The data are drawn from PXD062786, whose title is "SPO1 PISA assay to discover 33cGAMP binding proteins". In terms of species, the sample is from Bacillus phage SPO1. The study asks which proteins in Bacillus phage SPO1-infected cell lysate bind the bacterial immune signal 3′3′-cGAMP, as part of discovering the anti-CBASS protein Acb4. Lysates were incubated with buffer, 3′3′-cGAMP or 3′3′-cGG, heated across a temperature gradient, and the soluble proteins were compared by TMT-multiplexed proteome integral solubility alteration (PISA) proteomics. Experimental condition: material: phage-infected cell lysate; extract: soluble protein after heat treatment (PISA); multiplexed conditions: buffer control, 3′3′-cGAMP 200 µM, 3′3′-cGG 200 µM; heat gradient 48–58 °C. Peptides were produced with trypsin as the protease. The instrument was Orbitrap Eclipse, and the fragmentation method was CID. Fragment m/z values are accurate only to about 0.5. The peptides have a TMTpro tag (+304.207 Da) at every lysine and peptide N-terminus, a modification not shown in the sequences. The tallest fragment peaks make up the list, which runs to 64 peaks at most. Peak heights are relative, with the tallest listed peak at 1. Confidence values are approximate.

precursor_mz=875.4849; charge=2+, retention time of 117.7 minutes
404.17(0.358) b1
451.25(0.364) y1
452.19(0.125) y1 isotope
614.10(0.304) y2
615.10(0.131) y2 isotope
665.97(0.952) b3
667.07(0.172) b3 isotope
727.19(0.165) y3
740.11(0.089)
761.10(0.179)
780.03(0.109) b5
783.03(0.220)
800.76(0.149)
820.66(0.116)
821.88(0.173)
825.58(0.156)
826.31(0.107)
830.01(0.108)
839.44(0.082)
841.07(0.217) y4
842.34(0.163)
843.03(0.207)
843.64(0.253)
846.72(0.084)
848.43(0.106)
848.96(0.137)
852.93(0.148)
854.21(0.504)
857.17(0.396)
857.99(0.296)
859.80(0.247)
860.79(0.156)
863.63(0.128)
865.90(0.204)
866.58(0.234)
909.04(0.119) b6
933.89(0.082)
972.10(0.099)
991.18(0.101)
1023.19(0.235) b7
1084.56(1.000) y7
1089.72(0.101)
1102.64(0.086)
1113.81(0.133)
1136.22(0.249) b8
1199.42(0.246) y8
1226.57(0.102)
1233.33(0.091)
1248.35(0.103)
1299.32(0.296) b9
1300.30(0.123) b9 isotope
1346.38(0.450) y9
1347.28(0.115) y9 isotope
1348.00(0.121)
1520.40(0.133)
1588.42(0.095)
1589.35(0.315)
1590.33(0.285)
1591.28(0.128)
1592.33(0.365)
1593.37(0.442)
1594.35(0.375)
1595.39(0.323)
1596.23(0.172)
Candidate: VFDGGENIYK
Match confidence: 99%
Mods: only the fixed ones
Calculated monoisotopic mass: 1748.9594 Da
Precursor mass error: -2.4 ppm
Share of listed intensity explained: 41%
Bond coverage: 8 of 9
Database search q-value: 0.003
Stretches of unproven order: none